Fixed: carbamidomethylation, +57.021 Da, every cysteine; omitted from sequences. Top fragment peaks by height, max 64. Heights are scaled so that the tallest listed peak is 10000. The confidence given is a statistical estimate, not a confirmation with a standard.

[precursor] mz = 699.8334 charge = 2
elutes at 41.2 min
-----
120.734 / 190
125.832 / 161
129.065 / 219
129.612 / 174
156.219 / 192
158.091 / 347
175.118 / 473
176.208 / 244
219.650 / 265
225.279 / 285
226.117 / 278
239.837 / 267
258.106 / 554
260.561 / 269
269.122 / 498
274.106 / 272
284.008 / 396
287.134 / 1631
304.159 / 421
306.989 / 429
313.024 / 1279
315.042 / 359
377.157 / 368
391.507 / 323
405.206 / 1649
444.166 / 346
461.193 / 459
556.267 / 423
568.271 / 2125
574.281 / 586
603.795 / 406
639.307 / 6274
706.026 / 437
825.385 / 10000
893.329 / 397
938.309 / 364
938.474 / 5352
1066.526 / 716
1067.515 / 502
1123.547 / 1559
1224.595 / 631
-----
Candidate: SSTGQLWAYTER
Match confidence: 99%
Not ruled out: none
Precursor error: -3.8 ppm | Intensity explained: 81% | Taxon: Homo sapiens | Observed mass: 1397.652 Da
What each peak is:
  175.118 y1
  304.159 y2
  405.206 y3
  568.271 y4
  639.307 y5
  825.385 y6
  938.474 y7
  1066.526 y8
  1123.547 y9
  1224.595 y10
  461.193 b5
  574.281 b6
  158.091 y1-NH3
  287.134 y2-NH3
  603.795 y10-H2O^2+
  258.106 b3-H2O
  444.166 b5-NH3
  556.267 b6-H2O

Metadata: Sample source (organism): Homo sapiens. Ion dissociation was performed by HCD.